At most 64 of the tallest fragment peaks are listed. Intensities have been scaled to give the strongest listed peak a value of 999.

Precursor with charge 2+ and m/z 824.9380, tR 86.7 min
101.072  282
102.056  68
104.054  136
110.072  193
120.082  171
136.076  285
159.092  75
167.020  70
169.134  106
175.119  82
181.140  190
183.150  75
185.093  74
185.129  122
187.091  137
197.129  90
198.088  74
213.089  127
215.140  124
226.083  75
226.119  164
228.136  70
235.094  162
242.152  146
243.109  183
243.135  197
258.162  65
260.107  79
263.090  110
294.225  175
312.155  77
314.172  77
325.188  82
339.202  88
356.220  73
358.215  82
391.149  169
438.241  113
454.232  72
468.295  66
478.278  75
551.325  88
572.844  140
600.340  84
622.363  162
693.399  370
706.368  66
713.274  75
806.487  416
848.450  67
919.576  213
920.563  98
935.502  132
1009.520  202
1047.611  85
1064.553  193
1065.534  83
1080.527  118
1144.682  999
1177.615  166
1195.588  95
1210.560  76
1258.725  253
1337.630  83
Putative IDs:
  MMQNPQILAALQER[Label:13C(6)]: firm, 99%
Molecular formula: C63[13C]6H119N21O21S2
Theoretical neutral mass: 1647.8532 Da
Error: +5.0 ppm
Explained intensity: 53%
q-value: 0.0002
Protein match: Nucleosome assembly protein 1-like 1 (NAP1L1, P55209)
Protein's organism: Homo sapiens
Order not fixed by the main ion series: P5-Q6, Q12-E13
Fragment annotation:
101.07	immonium Q
102.06	immonium E
104.05	immonium M
181.14	y1
185.13	int LA
226.12	int PQ
235.09	a2
242.15	int QI
243.11	int QN
260.11	int MQ
263.09	b2
339.20	int PQI
391.15	b3
438.24	y3
551.33	y4
572.84	y10^2+
622.36	y5
693.40	y6
713.27	b6-NH3
806.49	y7
919.58	y8
1080.53	b10-H2O
1144.68	y10
1258.73	y11

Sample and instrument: The sample derives from Homo sapiens. Experimental condition: strain: SNU-16; material: cells; health: stomach cancer; fraction: fraction 6. Cleaved with trypsin. Instrument: Q Exactive, HCD.